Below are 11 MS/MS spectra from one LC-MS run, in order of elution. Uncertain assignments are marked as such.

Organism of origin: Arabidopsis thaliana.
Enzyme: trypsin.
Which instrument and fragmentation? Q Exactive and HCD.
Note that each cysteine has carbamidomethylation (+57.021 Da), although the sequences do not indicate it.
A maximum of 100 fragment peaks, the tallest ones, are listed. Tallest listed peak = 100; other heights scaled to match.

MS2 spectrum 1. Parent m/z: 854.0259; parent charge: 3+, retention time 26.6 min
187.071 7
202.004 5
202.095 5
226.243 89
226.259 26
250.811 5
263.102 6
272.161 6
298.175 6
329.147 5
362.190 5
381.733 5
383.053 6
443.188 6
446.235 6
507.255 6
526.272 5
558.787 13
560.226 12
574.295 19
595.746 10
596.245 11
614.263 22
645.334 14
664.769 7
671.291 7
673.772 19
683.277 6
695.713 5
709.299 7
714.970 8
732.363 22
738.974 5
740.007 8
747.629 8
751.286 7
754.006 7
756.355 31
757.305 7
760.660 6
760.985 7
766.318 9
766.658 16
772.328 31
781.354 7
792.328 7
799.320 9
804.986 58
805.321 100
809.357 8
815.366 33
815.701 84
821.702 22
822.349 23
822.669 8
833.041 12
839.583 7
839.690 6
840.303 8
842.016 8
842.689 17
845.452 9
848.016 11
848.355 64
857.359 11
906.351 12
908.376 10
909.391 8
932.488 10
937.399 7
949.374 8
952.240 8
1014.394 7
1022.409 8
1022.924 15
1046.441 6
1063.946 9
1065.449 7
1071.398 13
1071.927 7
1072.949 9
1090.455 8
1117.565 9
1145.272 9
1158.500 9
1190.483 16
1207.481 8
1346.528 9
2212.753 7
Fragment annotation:
- 446.235: y5
- 574.295: y7
- 645.334: y8
- 732.363: y9
- 845.452: y10
- 932.488: y11
- 558.787: y13(2+)
- 187.071: b2
- 443.188: b6
- 766.318: b9
- 560.226: b12(2+)
- 1190.483: b13
- 595.746: b13(2+)
- 1022.409: b22(2+)
- 1207.481: b27(2+)
- 1346.528: b15-H3PO4
- 673.772: b15-H3PO4(2+)
- 909.391: b20-H3PO4(2+)
- 949.374: b20-H2O(2+)
- 1158.500: b27-H3PO4(2+)
- 848.016: parent-H2O(3+)
- 848.355: parent-NH3(3+)
- 272.161: LSA internal
- 329.147: AAAD internal
- 596.245: b13(2+) M+1
Best hit: GEGGAAADHHSEASS(ph)PSSLSAGAGNGAK
Assignment confidence: 0.85
Other contenders: GEGGAAADHHSEAS(ph)SPSSLSAGAGNGAK - 0.15
The doubt is over which residue is modified.
Monoisotopic mass: 2559.0623 Da; Precursor error: -2.5 ppm; Matched intensity: 25%; Backbone bonds with an ion: 14 of 27; Source protein: Regulator of nonsense transcripts 1 homolog (UPF1, Q9FJR0); Measured neutral mass: 2559.056 Da; Stretches of unproven order: G1-E2, G3-A6, A7-H9, H10-E12, S14-S15, P16-S17, G24-A27

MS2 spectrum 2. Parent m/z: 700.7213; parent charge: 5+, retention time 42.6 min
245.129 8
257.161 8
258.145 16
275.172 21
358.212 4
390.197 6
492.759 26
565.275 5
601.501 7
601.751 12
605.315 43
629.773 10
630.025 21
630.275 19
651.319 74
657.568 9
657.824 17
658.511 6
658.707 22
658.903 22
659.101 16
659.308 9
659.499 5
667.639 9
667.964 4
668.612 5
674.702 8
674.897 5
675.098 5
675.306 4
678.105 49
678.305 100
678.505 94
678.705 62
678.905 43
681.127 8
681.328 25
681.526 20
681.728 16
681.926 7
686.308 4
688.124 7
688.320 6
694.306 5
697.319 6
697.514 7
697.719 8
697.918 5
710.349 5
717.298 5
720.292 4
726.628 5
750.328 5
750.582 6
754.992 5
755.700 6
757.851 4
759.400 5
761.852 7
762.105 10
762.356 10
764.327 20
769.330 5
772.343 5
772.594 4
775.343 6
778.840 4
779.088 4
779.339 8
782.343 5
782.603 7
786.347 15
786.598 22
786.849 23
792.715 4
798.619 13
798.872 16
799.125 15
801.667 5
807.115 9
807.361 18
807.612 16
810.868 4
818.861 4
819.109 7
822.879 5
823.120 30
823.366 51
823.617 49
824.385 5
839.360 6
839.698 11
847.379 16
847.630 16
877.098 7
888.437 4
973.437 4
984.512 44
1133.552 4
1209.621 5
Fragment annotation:
- 275.172: y2
- 390.197: y3
- 759.400: y6
- 984.512: y8
- 492.759: y8(2+)
- 1209.621: y10
- 605.315: y10(2+)
- 678.105: y28(5+)
- 358.212: b3
- 764.327: b19(3+)
- 839.360: b21(3+)
- 257.161: y2-H2O
- 258.145: y2-NH3
- 688.320: b7-H2O
- 775.343: b8-H2O
- 681.127: parent-H3PO4(5+)
- 697.319: parent-NH3(5+)
- 678.305: y28(5+) M+1
- 678.505: y28(5+) M+2
- 678.705: y28(5+) M+3
- 681.328: parent-H3PO4(5+) M+1
- 681.526: parent-H3PO4(5+) M+2
- 681.728: parent-H3PO4(5+) M+3
- 697.514: parent-NH3(5+) M+1
- 697.719: parent-NH3(5+) M+2
- 697.918: parent-NH3(5+) M+3
- 839.698: b21(3+) M+1
Best hit: LPFGGSM(ox)SPHQPQQHQY(ph)HHPQPQQQIDQK
Assignment confidence: 0.55
Other contenders: LPFGGSM(ox)S(ph)PHQPQQHQYHHPQPQQQIDQK - 0.25; LPFGGS(ph)M(ox)SPHQPQQHQYHHPQPQQQIDQK - 0.10
The doubt is over which residue is modified.
Measured neutral mass: 3498.570 Da

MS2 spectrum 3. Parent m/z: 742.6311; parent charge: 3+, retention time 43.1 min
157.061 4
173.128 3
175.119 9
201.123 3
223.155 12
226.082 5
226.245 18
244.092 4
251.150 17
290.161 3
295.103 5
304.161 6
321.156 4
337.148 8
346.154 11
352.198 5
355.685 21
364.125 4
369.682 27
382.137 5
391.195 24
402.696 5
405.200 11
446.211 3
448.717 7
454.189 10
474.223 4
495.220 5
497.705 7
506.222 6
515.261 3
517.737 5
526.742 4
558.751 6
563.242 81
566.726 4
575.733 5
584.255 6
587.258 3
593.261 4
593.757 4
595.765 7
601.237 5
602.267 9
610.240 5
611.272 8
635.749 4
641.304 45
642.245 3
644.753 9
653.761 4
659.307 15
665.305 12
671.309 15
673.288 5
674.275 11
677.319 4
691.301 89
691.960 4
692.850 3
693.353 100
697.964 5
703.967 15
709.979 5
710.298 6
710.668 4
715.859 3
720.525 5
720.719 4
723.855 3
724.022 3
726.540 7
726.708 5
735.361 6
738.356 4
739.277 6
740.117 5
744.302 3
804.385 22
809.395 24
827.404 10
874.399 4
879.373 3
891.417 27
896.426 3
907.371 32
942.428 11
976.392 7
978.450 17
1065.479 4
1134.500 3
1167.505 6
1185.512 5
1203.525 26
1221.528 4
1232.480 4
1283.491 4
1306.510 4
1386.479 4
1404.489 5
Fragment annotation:
- 175.119: y1
- 304.161: y2
- 391.195: y3
- 506.222: y4
- 563.242: y5
- 691.301: y6
- 346.154: y6(2+)
- 804.385: y7
- 402.696: y7(2+)
- 891.417: y8
- 446.211: y8(2+)
- 978.450: y9
- 1065.479: y10
- 1232.480: y11
- 744.302: y14(2+)
- 251.150: b2
- 352.198: b3
- 515.261: b4
- 739.277: b6
- 907.371: b8
- 454.189: b8(2+)
- 497.705: b9(2+)
- 673.288: y6-H2O
- 674.275: y6-NH3
- 337.148: y6-H2O(2+)
- 1134.500: y11-H3PO4
- 1221.528: y12-H3PO4
- 611.272: y12-H3PO4(2+)
- 641.304: b6-H3PO4
- 321.156: b6-H3PO4(2+)
- 738.356: b7-H3PO4
- 369.682: b7-H3PO4(2+)
- 809.395: b8-H3PO4
- 405.200: b8-H3PO4(2+)
- 896.426: b9-H3PO4
- 976.392: b9-H2O
- 448.717: b9-H3PO4(2+)
- 575.733: b11-H3PO4(2+)
- 1404.489: b13-H2O
- 223.155: a2
- 879.373: a8
- 173.128: SI-CO internal
- 201.123: SI internal
Best hit: HITYGS(ph)PASS(ph)SSSIQGDSER
Assignment confidence: 0.90
Other contenders: HITYGS(ph)PASSS(ph)SSIQGDSER - 0.10
The doubt is over which residue is modified.
Monoisotopic mass: 2224.8675 Da; Precursor error: +1.8 ppm; Matched intensity: 56%; Backbone bonds with an ion: 16 of 19; Measured neutral mass: 2224.871 Da; Stretches of unproven order: H1-I2, G5-S6, P7-A8

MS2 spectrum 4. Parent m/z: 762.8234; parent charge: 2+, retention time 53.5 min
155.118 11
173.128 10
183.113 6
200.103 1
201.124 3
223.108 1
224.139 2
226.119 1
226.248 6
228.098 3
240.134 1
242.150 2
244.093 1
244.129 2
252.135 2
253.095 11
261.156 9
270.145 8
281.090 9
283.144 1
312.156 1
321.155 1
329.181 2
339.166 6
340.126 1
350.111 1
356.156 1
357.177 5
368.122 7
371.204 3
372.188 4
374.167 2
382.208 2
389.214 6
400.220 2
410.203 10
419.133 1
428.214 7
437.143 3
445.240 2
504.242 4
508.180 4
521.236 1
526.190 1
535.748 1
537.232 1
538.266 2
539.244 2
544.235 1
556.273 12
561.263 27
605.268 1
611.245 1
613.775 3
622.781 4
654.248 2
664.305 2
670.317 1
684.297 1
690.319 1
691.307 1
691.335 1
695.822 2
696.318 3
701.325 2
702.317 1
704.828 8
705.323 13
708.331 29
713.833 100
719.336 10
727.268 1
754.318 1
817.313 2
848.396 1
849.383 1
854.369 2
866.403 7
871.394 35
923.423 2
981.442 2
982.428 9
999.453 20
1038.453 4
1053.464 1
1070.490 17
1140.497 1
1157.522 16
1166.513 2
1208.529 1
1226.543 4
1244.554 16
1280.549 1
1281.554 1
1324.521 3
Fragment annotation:
- 261.156: y2
- 389.214: y3
- 504.242: y4
- 561.263: y5
- 708.331: y6
- 871.394: y7
- 999.453: y8
- 1070.490: y9
- 535.748: y9(2+)
- 1157.522: y10
- 1244.554: y11
- 622.781: y11(2+)
- 281.090: b2
- 368.122: b3
- 526.190: b5
- 654.248: b6
- 817.313: b7
- 244.129: y2-NH3
- 371.204: y3-H2O
- 372.188: y3-NH3
- 544.235: y5-NH3
- 690.319: y6-H2O
- 691.307: y6-NH3
- 854.369: y7-NH3
- 981.442: y8-H2O
- 982.428: y8-NH3
- 1053.464: y9-NH3
- 1140.497: y10-NH3
- 1226.543: y11-H2O
- 613.775: y11-H2O(2+)
- 670.317: y12-H2O(2+)
- 183.113: b2-H3PO4
- 270.145: b3-H3PO4
- 350.111: b3-H2O
- 357.177: b4-H3PO4
- 437.143: b4-H2O
- 428.214: b5-H3PO4
- 508.180: b5-H2O
- 556.273: b6-H3PO4
- 719.336: b7-H3PO4
- 866.403: b8-H3PO4
- 923.423: b9-H3PO4
- 1038.453: b10-H3PO4
- 1166.513: b11-H3PO4
- 1280.549: b12-H3PO4
- 253.095: a2
- 340.126: a3
- 713.833: parent-H3PO4(2+)
- 173.128: IS-CO internal
- 200.103: AQ internal
- 201.124: IS internal
- 244.093: DQ internal
- 374.167: SSAQ internal
- 1281.554: b12-H3PO4 M+1
Best hit: S(ph)ISSAQYFGDQNK
Assignment confidence: 0.95
Other contenders: SIS(ph)SAQYFGDQNK - 0.05
The doubt is over which residue is modified.
Monoisotopic mass: 1523.6294 Da; Precursor error: +1.9 ppm; Matched intensity: 80%; Backbone bonds with an ion: 10 of 12; Measured neutral mass: 1523.632 Da; Stretches of unproven order: S1-I2, N12-K13

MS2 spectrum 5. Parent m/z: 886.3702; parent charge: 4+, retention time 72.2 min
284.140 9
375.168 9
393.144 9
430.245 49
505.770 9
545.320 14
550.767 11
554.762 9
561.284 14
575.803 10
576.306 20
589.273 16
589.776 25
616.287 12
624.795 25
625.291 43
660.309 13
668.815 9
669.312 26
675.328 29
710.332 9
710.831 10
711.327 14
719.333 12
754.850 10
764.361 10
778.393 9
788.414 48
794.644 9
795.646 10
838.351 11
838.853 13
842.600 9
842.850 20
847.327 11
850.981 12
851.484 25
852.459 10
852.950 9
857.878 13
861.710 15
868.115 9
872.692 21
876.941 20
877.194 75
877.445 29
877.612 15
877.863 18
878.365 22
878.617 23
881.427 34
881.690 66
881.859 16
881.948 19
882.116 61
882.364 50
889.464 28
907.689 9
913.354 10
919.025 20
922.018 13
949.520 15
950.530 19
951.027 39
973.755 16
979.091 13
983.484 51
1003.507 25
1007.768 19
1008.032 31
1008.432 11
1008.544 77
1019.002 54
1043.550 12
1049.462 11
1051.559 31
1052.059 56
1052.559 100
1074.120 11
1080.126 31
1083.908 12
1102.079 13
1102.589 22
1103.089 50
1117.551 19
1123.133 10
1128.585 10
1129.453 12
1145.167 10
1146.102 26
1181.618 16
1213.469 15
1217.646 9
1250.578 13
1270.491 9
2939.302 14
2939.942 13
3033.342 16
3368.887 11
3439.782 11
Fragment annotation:
- 430.245: y3
- 561.284: y4
- 675.328: y5
- 788.414: y6
- 889.464: y7
- 1003.507: y8
- 1117.551: y9
- 1007.768: y28(3+)
- 393.144: b4
- 1213.469: b24(2+)
- 1270.491: b25(2+)
- 847.327: b25(3+)
- 919.025: b27(3+)
- 550.767: y9-NH3(2+)
- 881.859: parent-H2O(4+)
- 882.116: parent-NH3(4+)
- 882.364: parent-NH3(4+) M+1
Best hit: GTM(ox)SESSCGGGHGS(ph)PIHQSTGGPYNNTINMPWK
Assignment confidence: 0.40
Other contenders: GTM(ox)SES(ph)SCGGGHGSPIHQSTGGPYNNTINMPWK - 0.20; GTM(ox)SESS(ph)CGGGHGSPIHQSTGGPYNNTINMPWK - 0.15; GTM(ox)SESSCGGGHGSPIHQS(ph)TGGPYNNTINMPWK - 0.05
The doubt is over which residue is modified.
Measured neutral mass: 3541.452 Da

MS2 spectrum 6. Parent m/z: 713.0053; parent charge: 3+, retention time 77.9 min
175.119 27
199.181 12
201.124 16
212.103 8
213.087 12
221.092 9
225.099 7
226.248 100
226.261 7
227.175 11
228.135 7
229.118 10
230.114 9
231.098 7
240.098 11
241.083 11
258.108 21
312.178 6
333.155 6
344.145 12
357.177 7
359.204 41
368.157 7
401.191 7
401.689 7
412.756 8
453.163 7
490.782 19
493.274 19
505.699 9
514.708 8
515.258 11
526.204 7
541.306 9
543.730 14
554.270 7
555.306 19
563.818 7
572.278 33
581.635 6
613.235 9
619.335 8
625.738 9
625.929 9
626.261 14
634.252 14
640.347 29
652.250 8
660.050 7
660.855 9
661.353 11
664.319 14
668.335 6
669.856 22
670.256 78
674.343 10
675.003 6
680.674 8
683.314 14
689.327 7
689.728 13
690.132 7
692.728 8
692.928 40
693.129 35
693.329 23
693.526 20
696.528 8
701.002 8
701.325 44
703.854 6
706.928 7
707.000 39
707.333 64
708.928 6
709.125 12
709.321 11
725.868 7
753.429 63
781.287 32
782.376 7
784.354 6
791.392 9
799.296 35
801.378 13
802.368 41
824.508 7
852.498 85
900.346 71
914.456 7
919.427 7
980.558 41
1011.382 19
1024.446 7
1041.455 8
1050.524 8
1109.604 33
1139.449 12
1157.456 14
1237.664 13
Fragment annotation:
- 175.119: y1
- 359.204: y3
- 526.204: y4
- 613.235: y5
- 670.256: y6
- 799.296: y7
- 900.346: y8
- 514.708: y9(2+)
- 1157.456: y10
- 227.175: b2
- 493.274: b4
- 640.347: b5
- 753.429: b6
- 852.498: b7
- 980.558: b8
- 490.782: b8(2+)
- 1109.604: b9
- 555.306: b9(2+)
- 1237.664: b10
- 619.335: b10(2+)
- 669.856: b11(2+)
- 515.258: y5-H3PO4
- 572.278: y6-H3PO4
- 652.250: y6-H2O
- 701.325: y7-H3PO4
- 781.287: y7-H2O
- 802.368: y8-H3PO4
- 401.689: y8-H3PO4(2+)
- 1011.382: y9-NH3
- 505.699: y9-H2O(2+)
- 1139.449: y10-H2O
- 634.252: y11-H2O(2+)
- 660.855: b11-H2O(2+)
- 725.868: b12-NH3(2+)
- 199.181: a2
- 824.508: a7
- 707.000: parent-H2O(3+)
- 707.333: parent-NH3(3+)
- 212.103: QT-H2O internal
- 213.087: TE-H2O internal
- 228.135: VQ internal
- 230.114: QT internal
- 231.098: TE internal
- 240.098: QE-H2O internal
- 258.108: QE internal
- 357.177: VQE internal
- 661.353: b11-H2O(2+) M+1
Best hit: LLEHFLVQEQTEGSS(ph)PSR
Assignment confidence: 0.95
Other contenders: none
Monoisotopic mass: 2135.9889 Da; Precursor error: +2.4 ppm; Matched intensity: 64%; Backbone bonds with an ion: 14 of 17; Measured neutral mass: 2135.994 Da; Stretches of unproven order: E3-H4, P16-S17

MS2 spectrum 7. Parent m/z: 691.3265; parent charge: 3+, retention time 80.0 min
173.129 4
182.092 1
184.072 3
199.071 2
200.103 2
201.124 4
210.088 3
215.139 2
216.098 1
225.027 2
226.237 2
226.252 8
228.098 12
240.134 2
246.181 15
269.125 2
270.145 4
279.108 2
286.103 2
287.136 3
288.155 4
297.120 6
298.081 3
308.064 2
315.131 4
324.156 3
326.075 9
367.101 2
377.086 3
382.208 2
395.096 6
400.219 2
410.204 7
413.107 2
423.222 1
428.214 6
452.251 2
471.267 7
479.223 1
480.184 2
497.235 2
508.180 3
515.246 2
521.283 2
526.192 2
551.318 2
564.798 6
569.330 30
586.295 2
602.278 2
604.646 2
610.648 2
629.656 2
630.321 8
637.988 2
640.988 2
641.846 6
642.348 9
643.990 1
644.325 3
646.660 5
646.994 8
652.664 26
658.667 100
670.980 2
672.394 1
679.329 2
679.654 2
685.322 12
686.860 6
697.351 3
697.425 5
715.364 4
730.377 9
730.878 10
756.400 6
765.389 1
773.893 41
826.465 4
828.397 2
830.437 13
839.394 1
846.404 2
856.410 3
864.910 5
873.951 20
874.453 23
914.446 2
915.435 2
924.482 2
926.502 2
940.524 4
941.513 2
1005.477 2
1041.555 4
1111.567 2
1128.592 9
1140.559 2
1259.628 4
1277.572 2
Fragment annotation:
- 246.181: y2
- 569.330: y5
- 697.425: y6
- 826.465: y7
- 1041.555: y9
- 521.283: y9(2+)
- 1128.592: y10
- 564.798: y10(2+)
- 1259.628: y11
- 630.321: y11(2+)
- 686.860: y12(2+)
- 730.377: y13(2+)
- 773.893: y14(2+)
- 830.437: y15(2+)
- 873.951: y16(2+)
- 924.482: y17(2+)
- 225.027: b2
- 326.075: b3
- 413.107: b4
- 526.192: b5
- 551.318: y5-H2O
- 1111.567: y10-NH3
- 228.098: b3-H3PO4
- 308.064: b3-H2O
- 315.131: b4-H3PO4
- 395.096: b4-H2O
- 428.214: b5-H3PO4
- 508.180: b5-H2O
- 515.246: b6-H3PO4
- 602.278: b7-H3PO4
- 715.364: b8-H3PO4
- 846.404: b9-H3PO4
- 1277.572: b13-H3PO4
- 864.910: b17-H3PO4(2+)
- 914.446: b18-H3PO4(2+)
- 298.081: a3
- 658.667: parent-H3PO4(3+)
- 685.322: parent-H2O(3+)
- 173.129: SL-CO internal
- 201.124: SL internal
- 216.098: TN internal
- 270.145: SLS-H2O internal
- 288.155: SLS internal
- 324.156: PPE internal
- 423.222: PPEV internal
- 452.251: EKPP internal
- 730.878: y13(2+) M+1
- 874.453: y16(2+) M+1
Best hit: S(ph)GTSLSSLMSTNEKPPEVK
Assignment confidence: 0.99
Other contenders: none
Monoisotopic mass: 2070.9545 Da; Precursor error: +1.6 ppm; Matched intensity: 71%; Backbone bonds with an ion: 13 of 18; Measured neutral mass: 2070.958 Da; Stretches of unproven order: S1-G2, T11-N12, P15-E17, V18-K19

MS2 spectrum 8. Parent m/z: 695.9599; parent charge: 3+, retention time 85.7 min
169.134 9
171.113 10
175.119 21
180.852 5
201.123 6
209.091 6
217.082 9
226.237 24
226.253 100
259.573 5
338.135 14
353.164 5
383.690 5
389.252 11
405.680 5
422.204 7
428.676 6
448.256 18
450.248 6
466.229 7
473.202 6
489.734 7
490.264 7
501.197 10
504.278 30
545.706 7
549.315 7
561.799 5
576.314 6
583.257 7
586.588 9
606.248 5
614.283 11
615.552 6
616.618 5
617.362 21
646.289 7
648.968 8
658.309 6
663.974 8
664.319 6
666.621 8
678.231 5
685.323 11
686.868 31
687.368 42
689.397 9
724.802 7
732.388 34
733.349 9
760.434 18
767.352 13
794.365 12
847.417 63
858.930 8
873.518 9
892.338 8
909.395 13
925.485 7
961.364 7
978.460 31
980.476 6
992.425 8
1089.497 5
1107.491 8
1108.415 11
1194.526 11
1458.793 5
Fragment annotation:
- 175.119: y1
- 389.252: y3
- 504.278: y4
- 617.362: y5
- 732.388: y6
- 847.417: y7
- 978.460: y8
- 489.734: y8(2+)
- 1107.491: y9
- 1194.526: y10
- 171.113: b2
- 892.338: b8
- 1108.415: b10
- 1089.497: y9-H2O
- 909.395: y16-H3PO4(2+)
- 794.365: b8-H3PO4
- 961.364: b9-H2O
- 545.706: b10-H2O(2+)
Best hit: AVGS(ph)HCSLSEMDDLDLTR
Assignment confidence: 0.55
Other contenders: AVGSHCS(ph)LSEMDDLDLTR - 0.45
The doubt is over which residue is modified.
Source protein: Alkaline/neutral invertase CINV1 (CINV1, Q9LQF2); Measured neutral mass: 2084.858 Da
Likely interfering peptide: QPEYLAIQPFGK (2+), giving y4 448.256, y5 576.314, y6 689.397, y7 760.434, y8 873.518

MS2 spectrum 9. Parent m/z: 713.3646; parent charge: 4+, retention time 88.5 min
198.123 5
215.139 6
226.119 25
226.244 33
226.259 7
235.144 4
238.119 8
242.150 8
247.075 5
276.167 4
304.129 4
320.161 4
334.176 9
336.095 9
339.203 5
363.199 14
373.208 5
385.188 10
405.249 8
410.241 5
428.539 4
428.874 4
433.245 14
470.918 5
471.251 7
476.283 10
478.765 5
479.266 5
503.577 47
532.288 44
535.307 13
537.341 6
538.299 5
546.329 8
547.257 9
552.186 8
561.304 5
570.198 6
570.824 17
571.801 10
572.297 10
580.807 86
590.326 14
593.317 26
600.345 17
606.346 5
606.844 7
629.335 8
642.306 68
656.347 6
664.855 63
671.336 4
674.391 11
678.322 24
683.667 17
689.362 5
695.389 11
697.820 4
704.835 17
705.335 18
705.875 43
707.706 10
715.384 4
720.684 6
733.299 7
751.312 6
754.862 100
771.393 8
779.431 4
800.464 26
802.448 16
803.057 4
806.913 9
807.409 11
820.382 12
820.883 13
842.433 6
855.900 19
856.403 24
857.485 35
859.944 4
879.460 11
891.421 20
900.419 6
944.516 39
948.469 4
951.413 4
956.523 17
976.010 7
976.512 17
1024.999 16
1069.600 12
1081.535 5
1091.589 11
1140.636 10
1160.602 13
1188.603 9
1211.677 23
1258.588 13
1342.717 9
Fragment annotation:
- 532.288: y4
- 642.306: y10(2+)
- 428.539: y10(3+)
- 754.862: y12(2+)
- 503.577: y12(3+)
- 820.382: y13(2+)
- 547.257: y13(3+)
- 855.900: y14(2+)
- 891.421: y15(2+)
- 1024.999: y18(2+)
- 683.667: y18(3+)
- 334.176: b3
- 433.245: b4
- 546.329: b5
- 674.391: b6
- 802.448: b7
- 956.523: b9
- 1069.600: b10
- 1140.636: b11
- 1211.677: b12
- 1342.717: b13
- 593.317: y10-H3PO4(2+)
- 697.820: y11-NH3(2+)
- 705.875: y12-H3PO4(2+)
- 771.393: y13-H3PO4(2+)
- 806.913: y14-H3PO4(2+)
- 842.433: y15-H3PO4(2+)
- 976.010: y18-H3PO4(2+)
- 1160.602: y21-H3PO4(2+)
- 405.249: a4
- 198.123: QP-CO internal
- 226.119: QP internal
- 242.150: LQ internal
- 320.161: GYV internal
- 339.203: PGLA internal
- 410.241: PGLAA internal
- 428.874: y10(3+) M+1
- 807.409: y14-H3PO4(2+) M+1
- 820.883: y13(2+) M+1
- 856.403: y14(2+) M+1
- 976.512: y18-H3PO4(2+) M+1
Best hit: IGYVLQQPGLAAMPQPPPRHS(ph)PPYR
Assignment confidence: 0.99
Other contenders: none
Monoisotopic mass: 2849.4200 Da; Precursor error: +3.2 ppm; Matched intensity: 51%; Backbone bonds with an ion: 12 of 24; Measured neutral mass: 2849.429 Da; Stretches of unproven order: I1-Y3, P8-G9, P14-Q15, P16-S21, P22-R25

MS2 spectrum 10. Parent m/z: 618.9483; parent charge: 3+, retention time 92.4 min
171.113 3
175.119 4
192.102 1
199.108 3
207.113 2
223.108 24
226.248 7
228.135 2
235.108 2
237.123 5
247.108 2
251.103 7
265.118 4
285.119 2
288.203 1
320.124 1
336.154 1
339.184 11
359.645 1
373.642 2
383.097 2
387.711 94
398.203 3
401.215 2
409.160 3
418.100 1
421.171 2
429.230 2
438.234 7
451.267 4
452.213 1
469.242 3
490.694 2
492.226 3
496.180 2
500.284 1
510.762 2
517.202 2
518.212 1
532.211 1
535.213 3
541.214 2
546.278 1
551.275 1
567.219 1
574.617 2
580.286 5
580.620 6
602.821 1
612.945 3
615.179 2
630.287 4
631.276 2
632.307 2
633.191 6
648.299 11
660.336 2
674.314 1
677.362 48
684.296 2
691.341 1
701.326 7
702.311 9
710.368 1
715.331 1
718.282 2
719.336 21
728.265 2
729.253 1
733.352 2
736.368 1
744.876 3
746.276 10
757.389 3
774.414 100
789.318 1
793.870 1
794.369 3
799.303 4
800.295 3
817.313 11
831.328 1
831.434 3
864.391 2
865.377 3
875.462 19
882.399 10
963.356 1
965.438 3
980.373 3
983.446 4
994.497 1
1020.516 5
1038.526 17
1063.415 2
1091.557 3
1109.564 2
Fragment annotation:
- 175.119: y1
- 288.203: y2
- 451.267: y3
- 677.362: y5
- 339.184: y5(2+)
- 774.414: y6
- 387.711: y6(2+)
- 875.462: y7
- 438.234: y7(2+)
- 1038.526: y8
- 1109.564: y9
- 251.103: b2
- 418.100: b3
- 633.191: b5
- 746.276: b6
- 817.313: b7
- 980.373: b8
- 660.336: y5-NH3
- 757.389: y6-NH3
- 429.230: y7-H2O(2+)
- 1020.516: y8-H2O
- 510.762: y8-H2O(2+)
- 1091.557: y9-H2O
- 546.278: y9-H2O(2+)
- 602.821: y10-H2O(2+)
- 710.368: y12-H2O(2+)
- 793.870: y13-H2O(2+)
- 320.124: b3-H3PO4
- 421.171: b4-H3PO4
- 535.213: b5-H3PO4
- 615.179: b5-H2O
- 648.299: b6-H3PO4
- 728.265: b6-H2O
- 729.253: b6-NH3
- 719.336: b7-H3PO4
- 799.303: b7-H2O
- 882.399: b8-H3PO4
- 963.356: b8-NH3
- 983.446: b9-H3PO4
- 1063.415: b9-H2O
- 223.108: a2
- 718.282: a6
- 789.318: a7
- 612.945: parent-H2O(3+)
- 171.113: TP-CO internal
- 199.108: TP internal
- 207.113: AY-CO internal
- 228.135: NL internal
- 235.108: AY internal
- 237.123: YT-CO internal
- 247.108: YT-H2O internal
- 265.118: YT internal
- 336.154: AYT internal
- 383.097: S(ph)TN internal
- 496.180: S(ph)TNL internal
- 794.369: y13-H2O(2+) M+1
Best hit: SYS(ph)TNLAYTPPEYLR
Assignment confidence: 0.70
Other contenders: S(ph)YSTNLAYTPPEYLR - 0.20; SYST(ph)NLAYTPPEYLR - 0.05
The doubt is over which residue is modified.
Measured neutral mass: 1853.823 Da

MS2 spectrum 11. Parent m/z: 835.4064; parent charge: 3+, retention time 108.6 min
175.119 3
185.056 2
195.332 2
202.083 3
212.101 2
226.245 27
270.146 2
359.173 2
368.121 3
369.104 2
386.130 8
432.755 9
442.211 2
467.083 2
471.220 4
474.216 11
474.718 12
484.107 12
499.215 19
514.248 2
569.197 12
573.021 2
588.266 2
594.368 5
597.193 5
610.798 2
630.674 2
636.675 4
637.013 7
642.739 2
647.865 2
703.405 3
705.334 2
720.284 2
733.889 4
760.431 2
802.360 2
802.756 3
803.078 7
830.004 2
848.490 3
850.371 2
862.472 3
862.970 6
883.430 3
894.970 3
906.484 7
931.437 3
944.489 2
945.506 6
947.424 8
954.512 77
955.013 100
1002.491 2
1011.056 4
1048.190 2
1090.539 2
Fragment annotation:
- 175.119: y1
- 432.755: y7(2+)
- 594.368: y10(2+)
- 703.405: y12(2+)
- 760.431: y13(2+)
- 862.472: y15(2+)
- 954.512: y17(2+)
- 1011.056: y18(2+)
- 202.083: b2
- 484.107: b4
- 597.193: b5
- 945.506: y17-H2O(2+)
- 185.056: b2-NH3
- 386.130: b4-H3PO4
- 467.083: b4-NH3
- 499.215: b5-H3PO4
- 569.197: a5
- 862.970: y15(2+) M+1
- 955.013: y17(2+) M+1
Best hit: SNS(ph)DIPSGFNSMPLIPPRPLER
Assignment confidence: 0.85
Other contenders: none
Monoisotopic mass: 2503.1931 Da; Precursor error: +1.7 ppm; Matched intensity: 64%; Backbone bonds with an ion: 9 of 21; Measured neutral mass: 2503.197 Da; Stretches of unproven order: S1-N2, S3-D4, P6-S7, G8-F9, S11-M12, P13-I15, P16-E21